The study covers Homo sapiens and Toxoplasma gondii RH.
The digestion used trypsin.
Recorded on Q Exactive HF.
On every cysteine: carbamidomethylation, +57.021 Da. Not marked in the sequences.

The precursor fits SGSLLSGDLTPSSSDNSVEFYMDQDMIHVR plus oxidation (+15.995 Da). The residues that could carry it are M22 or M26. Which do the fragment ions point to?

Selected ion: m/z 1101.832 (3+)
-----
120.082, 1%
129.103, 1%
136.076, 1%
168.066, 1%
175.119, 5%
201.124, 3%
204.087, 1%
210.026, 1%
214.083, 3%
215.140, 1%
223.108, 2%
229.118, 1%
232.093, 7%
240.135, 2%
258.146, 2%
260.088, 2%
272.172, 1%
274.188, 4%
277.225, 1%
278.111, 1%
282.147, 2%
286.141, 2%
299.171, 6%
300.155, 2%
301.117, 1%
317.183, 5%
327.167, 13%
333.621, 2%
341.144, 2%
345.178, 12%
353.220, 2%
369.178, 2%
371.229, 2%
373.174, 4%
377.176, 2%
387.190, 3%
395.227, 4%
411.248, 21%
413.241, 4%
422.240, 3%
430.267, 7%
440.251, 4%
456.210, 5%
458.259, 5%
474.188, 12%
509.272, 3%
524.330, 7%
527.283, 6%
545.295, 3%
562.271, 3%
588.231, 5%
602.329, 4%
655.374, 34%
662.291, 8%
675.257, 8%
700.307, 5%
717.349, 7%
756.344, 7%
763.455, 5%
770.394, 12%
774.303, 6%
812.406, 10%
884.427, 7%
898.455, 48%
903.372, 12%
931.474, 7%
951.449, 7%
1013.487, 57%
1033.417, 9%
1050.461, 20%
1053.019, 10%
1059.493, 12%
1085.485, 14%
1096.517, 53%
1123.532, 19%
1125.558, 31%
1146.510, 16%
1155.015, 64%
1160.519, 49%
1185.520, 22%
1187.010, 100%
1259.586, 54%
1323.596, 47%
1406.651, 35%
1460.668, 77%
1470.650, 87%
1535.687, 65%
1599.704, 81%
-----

The assignment to M22 agrees with y5 at 655.374, y7 at 898.455 and y8 at 1013.487, while the assignment to M26 does not. Site: M22. Peptide: SGSLLSGDLTPSSSDNSVEFYM(ox)DQDMIHVR.

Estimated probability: 99%
Peak identities: immonium F = 120.08, immonium Y = 136.08, y1 = 175.12, int. SL = 201.12, b3-H2O = 214.08, int. LT = 215.14, int. DL = 229.12, b3 = 232.09, int. GSL-H2O = 240.14, int. GSL = 258.15, int. SGD = 260.09, y2 = 274.19, int. GDL = 286.14, a4 = 317.18, b4-H2O = 327.17, b4 = 345.18, int. GSLL = 371.23, int. LSGD = 373.17, int. GDLT = 387.19, y3 = 411.25, a5 = 430.27, b5-H2O = 440.25, b5 = 458.26, y4 = 524.33, b6-H2O = 527.28, b6 = 545.30, int. PSSSDN = 588.23, y5 = 655.37, y10^2 = 662.29, b8 = 717.35, y6 = 770.39, b9-H2O = 812.41, y7 = 898.46, b10 = 931.47, y8 = 1013.49, y9-CH4SO = 1096.52, y20-CH4SO^2 = 1155.02, y9 = 1160.52, y20^2 = 1187.01, y10-CH4SO = 1259.59, y10 = 1323.60, y11-CH4SO = 1406.65, y11 = 1470.65, y12 = 1599.70